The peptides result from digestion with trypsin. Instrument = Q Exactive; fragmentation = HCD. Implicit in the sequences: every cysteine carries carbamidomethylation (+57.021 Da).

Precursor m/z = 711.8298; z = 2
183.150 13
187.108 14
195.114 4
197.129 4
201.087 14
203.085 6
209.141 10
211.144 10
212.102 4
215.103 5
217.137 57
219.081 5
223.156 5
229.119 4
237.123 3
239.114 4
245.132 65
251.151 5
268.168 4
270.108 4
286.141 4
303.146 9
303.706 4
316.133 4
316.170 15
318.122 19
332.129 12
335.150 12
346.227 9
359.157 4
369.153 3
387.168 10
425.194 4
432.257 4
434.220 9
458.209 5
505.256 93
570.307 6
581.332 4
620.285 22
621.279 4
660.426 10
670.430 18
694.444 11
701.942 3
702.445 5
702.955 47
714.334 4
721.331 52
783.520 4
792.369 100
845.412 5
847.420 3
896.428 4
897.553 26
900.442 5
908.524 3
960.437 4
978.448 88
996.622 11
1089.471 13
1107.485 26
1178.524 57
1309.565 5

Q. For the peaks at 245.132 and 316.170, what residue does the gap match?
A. The separation is 71.038, consistent with alanine (A) at residue mass 71.037.

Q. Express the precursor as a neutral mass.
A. 1421.645 Da, which is the difference m/z − 1.00728 multiplied by 2.

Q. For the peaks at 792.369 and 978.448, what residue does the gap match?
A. The spacing comes out at 186.079. That corresponds to tryptophan (W), residue mass 186.079.

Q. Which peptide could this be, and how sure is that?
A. LMAEWATDAVCR [confident]

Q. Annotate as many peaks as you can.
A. 792.369 [y7], 505.256 [y4], 978.448 [y8], 245.132 [b2], 217.137 [a2], 1178.524 [y10], 721.331 [y6], 1107.485 [y9], 620.285 [y5], 318.122 [y2-NH3], 316.170 [b3], 201.087 [int AE], 1089.471 [y9-H2O], 335.150 [y2], 332.129 [int MAE], 387.168 [int AEW], 434.220 [y3], 203.085 [int MA], 1309.565 [y11], 286.141 [int DAV], 960.437 [y8-H2O], 359.157 [int ATDA]
Another precursor seems to contribute: WTHVNIPLVVSR (2+, m/z 710.91): 425.194 [b3], 670.430 [y6], 897.553 [y8], 996.622 [y9]